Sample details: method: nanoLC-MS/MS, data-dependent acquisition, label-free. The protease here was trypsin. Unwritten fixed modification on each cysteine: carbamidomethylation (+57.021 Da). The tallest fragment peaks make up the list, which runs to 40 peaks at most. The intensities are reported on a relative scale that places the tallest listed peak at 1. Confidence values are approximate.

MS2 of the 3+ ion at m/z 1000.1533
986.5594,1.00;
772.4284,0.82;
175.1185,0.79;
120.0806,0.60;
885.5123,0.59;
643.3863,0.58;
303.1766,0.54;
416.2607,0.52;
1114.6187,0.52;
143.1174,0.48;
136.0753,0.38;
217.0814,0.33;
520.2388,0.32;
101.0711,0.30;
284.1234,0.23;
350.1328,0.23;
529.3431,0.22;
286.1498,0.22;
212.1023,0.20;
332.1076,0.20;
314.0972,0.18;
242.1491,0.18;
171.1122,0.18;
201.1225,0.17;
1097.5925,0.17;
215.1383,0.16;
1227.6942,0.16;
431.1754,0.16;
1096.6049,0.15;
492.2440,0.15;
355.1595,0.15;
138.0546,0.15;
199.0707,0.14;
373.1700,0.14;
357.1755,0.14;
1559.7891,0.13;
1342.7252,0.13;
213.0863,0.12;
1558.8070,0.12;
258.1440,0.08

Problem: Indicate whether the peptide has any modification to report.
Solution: Negative.

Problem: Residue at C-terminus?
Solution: R, that is, arginine.

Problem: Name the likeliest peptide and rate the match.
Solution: GISDFLNSYQTDVDTDLQTLENILQR
ID confidence: high

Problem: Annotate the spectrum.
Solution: Q immonium = 101.0711; F immonium = 120.0806; Y immonium = 136.0753; a2 = 143.1174; b2 = 171.1122; y1 = 175.1185; internal TD-H2O = 199.0707; internal IS = 201.1225; internal TL = 215.1383; internal TD = 217.0814; internal LQ = 242.1491; b3 = 258.1440; y2-NH3 = 286.1498; y2 = 303.1766; internal DTD-H2O = 314.0972; internal DTD = 332.1076; internal SDF = 350.1328; b4-H2O = 355.1595; internal DLQ = 357.1755; b4 = 373.1700; y3 = 416.2607; internal TDVD = 431.1754; a5 = 492.2440; b5 = 520.2388; y4 = 529.3431; y5 = 643.3863; y6 = 772.4284; y7 = 885.5123; y8 = 986.5594; y9-H2O = 1096.6049; y9-NH3 = 1097.5925; y9 = 1114.6187; y10 = 1227.6942; y11 = 1342.7252; y13 = 1558.8070

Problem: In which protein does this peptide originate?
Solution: Fibrinogen gamma chain (Fgg, P02680), residues 50 to 75.

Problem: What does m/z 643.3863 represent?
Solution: Peak m/z 643.3863 -> y5: the last 5 residues (NILQR), charge 1+.

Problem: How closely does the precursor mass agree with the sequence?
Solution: Calc. m/z 1000.1595, error -6.2 ppm.